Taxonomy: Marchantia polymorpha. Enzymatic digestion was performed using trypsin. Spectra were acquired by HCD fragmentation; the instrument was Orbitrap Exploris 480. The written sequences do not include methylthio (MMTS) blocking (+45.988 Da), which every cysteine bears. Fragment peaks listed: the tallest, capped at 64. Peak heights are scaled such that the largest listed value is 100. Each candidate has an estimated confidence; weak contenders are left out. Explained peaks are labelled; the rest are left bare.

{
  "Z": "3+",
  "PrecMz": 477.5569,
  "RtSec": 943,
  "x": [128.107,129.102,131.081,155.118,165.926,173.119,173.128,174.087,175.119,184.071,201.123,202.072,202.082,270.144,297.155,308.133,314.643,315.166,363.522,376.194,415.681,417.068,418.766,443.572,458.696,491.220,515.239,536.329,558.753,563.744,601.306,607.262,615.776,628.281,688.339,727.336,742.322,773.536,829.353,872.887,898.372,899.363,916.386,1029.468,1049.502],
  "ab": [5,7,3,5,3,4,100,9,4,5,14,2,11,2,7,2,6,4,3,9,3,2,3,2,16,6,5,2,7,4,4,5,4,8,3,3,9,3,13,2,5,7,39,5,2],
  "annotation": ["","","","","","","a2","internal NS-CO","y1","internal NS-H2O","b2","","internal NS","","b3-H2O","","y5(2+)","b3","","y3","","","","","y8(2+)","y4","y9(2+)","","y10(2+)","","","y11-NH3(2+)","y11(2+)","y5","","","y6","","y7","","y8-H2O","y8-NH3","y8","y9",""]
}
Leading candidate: TVNSISSNHDNSR
Confidence: 99%
Intensity explained: 81%
Cleavages seen: 10 of 12
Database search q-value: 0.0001